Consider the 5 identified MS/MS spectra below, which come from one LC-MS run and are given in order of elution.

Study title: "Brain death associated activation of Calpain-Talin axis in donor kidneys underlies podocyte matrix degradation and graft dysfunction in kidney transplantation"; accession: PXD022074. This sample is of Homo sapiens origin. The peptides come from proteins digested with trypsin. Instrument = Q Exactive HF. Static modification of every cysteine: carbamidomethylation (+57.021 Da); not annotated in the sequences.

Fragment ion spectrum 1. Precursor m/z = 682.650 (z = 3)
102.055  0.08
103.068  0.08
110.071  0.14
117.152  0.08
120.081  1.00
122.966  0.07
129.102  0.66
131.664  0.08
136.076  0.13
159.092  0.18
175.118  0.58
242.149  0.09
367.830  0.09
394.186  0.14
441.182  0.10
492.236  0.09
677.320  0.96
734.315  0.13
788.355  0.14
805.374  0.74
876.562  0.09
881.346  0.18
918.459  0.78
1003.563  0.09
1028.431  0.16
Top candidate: MKIDDMM(ox)FVLQGQWMR isolated at M+1 - 85%; alternatively MKIDDM(ox)MFVLQGQWMR isolated at M+1 - 5%; alternatively M(ox)KIDDMMFVLQGQWMR isolated at M+1 - 5%
Mods: oxidation on M7
Chemical formula: C89H141N23O24S4
Intensity explained: 75%
Order taken from the database: M1-M6, G12-Q13, W14-M15
Annotated peaks, assuming the first: 175.12 y1 | 492.24 y3 | 677.32 y5 | 805.37 y6 | 918.46 y7 | 734.32 b6 | 881.35 b7 | 441.18 b7++ | 1028.43 b8 | 788.36 y6-NH3 | 242.15 int LQ | 120.08 immonium F | 159.09 immonium W

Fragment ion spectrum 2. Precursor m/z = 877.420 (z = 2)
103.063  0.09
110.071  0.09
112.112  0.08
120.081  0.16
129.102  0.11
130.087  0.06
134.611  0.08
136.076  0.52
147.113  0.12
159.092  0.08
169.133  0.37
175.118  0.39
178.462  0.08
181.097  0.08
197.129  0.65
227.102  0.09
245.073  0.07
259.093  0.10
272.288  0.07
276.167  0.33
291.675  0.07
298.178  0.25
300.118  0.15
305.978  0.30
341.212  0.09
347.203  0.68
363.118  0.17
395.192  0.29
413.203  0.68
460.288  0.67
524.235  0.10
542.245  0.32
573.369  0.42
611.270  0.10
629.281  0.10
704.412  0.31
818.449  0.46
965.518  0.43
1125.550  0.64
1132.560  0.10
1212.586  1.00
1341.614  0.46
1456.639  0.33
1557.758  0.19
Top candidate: (+26)-LGTDESCFNMILATR - 85%; alternatively none of these - 15%
Mods: an acetaldehyde adduct on the N-terminus
Intensity explained: 77%
Order taken from the database: L1-G2
Annotated peaks: 175.12 y1 | 276.17 y2 | 347.20 y3 | 460.29 y4 | 573.37 y5 | 704.41 y6 | 818.45 y7 | 965.52 y8 | 1125.55 y9 | 1212.59 y10 | 1341.61 y11 | 1456.64 y12 | 197.13 b2 | 298.18 b3 | 413.20 b4 | 542.25 b5 | 629.28 b6 | 395.19 b4-H2O | 524.24 b5-H2O | 611.27 b6-H2O | 112.11 a1 | 169.13 a2 | 120.08 immonium F

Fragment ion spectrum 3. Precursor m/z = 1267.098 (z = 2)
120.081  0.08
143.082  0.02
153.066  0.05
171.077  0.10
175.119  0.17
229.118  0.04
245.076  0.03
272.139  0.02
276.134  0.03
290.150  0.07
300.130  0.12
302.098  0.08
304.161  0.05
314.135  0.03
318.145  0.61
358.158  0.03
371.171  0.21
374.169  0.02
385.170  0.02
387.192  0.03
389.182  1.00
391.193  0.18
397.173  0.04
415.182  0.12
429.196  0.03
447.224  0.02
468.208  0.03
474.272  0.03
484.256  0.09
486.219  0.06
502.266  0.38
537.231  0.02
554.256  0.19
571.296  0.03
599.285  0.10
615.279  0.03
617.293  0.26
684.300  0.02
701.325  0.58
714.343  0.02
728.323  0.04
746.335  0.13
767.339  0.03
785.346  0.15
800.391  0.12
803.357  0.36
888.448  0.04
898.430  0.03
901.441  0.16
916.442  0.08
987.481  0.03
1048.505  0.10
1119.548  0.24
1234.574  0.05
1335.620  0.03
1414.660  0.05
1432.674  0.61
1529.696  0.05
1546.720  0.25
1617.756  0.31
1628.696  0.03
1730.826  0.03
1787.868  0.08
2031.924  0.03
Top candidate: (ac)-AGFALDEGIANPTDAFTVFYSER - 90%
Mods: acetylation on the N-terminus
Chemical formula: C115H165N27O38
Intensity explained: 95%
Order taken from the database: A1-G2
Annotated peaks: 175.12 y1 | 304.16 y2 | 391.19 y3 | 554.26 y4 | 701.33 y5 | 800.39 y6 | 901.44 y7 | 1048.51 y8 | 1119.55 y9 | 1234.57 y10 | 1335.62 y11 | 1432.67 y12 | 1546.72 y13 | 1617.76 y14 | 1730.83 y15 | 1787.87 y16 | 2031.92 y18 | 171.08 b2 | 318.15 b3 | 389.18 b4 | 502.27 b5 | 617.29 b6 | 746.34 b7 | 803.36 b8 | 916.44 b9 | 987.48 b10 | 1414.66 b14 | 374.17 y3-NH3 | 537.23 y4-NH3 | 684.30 y5-NH3 | 1529.70 y13-NH3 | 153.07 b2-H2O | 371.17 b4-H2O | 484.26 b5-H2O | 599.29 b6-H2O | 728.32 b7-H2O | 785.35 b8-H2O | 898.43 b9-H2O | 143.08 a2 | 290.15 a3 | 474.27 a5 | 888.45 a9 | 229.12 int LD | 245.08 int DE | 276.13 int GFA | 302.10 int DEG | 314.14 int PTD | 358.16 int LDE | 385.17 int PTDA | 415.18 int LDEG | 429.20 int ALDE | 447.22 int FALD | 120.08 immonium F

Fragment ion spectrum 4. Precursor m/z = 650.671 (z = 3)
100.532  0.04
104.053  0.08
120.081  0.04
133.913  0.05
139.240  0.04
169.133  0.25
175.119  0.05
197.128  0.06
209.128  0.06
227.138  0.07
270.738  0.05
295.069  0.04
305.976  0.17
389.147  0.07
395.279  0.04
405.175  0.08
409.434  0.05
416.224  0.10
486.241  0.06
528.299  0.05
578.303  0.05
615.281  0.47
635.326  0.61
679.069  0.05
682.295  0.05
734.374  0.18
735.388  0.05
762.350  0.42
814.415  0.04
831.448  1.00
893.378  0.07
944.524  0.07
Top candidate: (ac)-LAMQEFMILPVGAANFR - 90%
Mods: acetylation on the N-terminus
Chemical formula: C89H140N22O23S2
Intensity explained: 81%
Order taken from the database: L1-A2, M3-Q4, P10-V11, A13-F16
Annotated peaks: 175.12 y1 | 578.30 y5 | 635.33 y6 | 831.45 y8 | 416.22 y8++ | 944.52 y9 | 227.14 b2 | 486.24 b4 | 615.28 b5 | 762.35 b6 | 893.38 b7 | 814.42 y8-NH3 | 209.13 b2-H2O | 169.13 int PV-CO | 197.13 int PV | 389.15 int MQE | 405.18 int QEF | 104.05 immonium M | 120.08 immonium F

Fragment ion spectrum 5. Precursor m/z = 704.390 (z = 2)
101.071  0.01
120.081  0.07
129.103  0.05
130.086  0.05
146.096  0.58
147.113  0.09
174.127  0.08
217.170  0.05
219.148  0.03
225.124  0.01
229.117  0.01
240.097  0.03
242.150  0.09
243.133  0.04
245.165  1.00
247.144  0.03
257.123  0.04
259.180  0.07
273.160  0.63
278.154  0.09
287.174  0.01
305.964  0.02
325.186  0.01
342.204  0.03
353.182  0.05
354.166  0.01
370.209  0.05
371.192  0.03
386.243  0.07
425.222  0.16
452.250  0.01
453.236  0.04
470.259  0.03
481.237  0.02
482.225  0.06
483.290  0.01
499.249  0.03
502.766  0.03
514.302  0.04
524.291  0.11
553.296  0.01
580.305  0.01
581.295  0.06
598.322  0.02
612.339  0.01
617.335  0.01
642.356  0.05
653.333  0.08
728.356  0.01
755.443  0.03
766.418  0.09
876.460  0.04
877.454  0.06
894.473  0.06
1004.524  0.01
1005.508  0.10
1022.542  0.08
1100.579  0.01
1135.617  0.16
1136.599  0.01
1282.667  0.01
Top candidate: (+26)-VFLQQLEVFMK - 85%; alternatively none of these - 15%
Mods: an acetaldehyde adduct on the N-terminus
Intensity explained: 76%
Order taken from the database: V1-F2
Annotated peaks: 147.11 y1 | 278.15 y2 | 425.22 y3 | 524.29 y4 | 653.33 y5 | 766.42 y6 | 894.47 y7 | 1022.54 y8 | 1135.62 y9 | 273.16 b2 | 386.24 b3 | 514.30 b4 | 642.36 b5 | 755.44 b6 | 129.10 y1-H2O | 130.09 y1-NH3 | 876.46 y7-H2O | 877.45 y7-NH3 | 1004.52 y8-H2O | 1005.51 y8-NH3 | 502.77 y8-H2O++ | 245.17 a2 | 219.15 int VF-CO | 225.12 int LE-H2O | 229.12 int EV | 242.15 int LQ | 243.13 int LE | 247.14 int VF | 257.12 int QQ | 342.20 int LEV | 353.18 int QLE-H2O | 370.21 int LQQ | 371.19 int QLE | 470.26 int QLEV | 483.29 int LQQL | 499.25 int QQLE | 101.07 immonium Q | 120.08 immonium F